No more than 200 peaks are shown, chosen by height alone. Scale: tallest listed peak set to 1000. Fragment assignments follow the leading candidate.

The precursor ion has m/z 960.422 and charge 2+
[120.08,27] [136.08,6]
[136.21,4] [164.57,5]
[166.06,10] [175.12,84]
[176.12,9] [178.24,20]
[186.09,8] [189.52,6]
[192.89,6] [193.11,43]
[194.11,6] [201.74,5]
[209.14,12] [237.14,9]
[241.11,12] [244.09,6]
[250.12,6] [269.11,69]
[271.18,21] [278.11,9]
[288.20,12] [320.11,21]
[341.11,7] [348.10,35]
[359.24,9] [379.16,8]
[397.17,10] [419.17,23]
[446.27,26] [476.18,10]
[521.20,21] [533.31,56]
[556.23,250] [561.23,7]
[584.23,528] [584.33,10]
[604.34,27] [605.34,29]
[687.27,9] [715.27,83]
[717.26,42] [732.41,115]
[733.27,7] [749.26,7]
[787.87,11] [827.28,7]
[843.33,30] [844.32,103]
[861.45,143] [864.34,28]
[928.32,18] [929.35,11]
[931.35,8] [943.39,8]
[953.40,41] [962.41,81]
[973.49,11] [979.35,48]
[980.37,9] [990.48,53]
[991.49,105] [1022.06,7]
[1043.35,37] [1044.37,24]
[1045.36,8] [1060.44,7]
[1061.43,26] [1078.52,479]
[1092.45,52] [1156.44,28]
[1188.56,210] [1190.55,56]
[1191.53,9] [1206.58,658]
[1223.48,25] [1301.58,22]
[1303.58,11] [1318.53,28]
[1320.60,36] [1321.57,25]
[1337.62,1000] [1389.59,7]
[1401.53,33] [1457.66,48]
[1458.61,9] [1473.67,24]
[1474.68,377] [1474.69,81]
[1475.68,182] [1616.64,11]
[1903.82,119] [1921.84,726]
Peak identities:
  120.08 Imm-F
  175.12 y1
  176.12 y1+i
  271.18 y2-17
  288.20 y2
  320.11 a3
  348.10 b3
  359.24 y3
  397.17 internal-HMQ
  446.27 y4
  476.18 internal-MQSE
  521.20 b9-18^2
  533.31 y5
  556.23 a5
  584.23 b5
  604.34 y6
  687.27 a6
  715.27 b6
  732.41 y7
  843.33 b7
  861.45 y8
  990.48 y9
  1188.56 y11-17
  1473.67 y13
Possible peptides:
  C[Pyro-carbamidomethyl]GFVHMQSEEQASSAIR | 70%
  something else | 30%
Neutral mass: 1918.829 Da

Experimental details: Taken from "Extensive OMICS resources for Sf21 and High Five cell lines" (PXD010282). The study covers Spodoptera frugiperda and Trichoplusia ni. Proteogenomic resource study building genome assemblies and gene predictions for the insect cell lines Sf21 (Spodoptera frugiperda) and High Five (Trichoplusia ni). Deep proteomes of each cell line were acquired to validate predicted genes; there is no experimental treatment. Cleavage enzyme: trypsin. Fragment m/z values are singly charged equivalents where a charge could be assigned, and as recorded otherwise.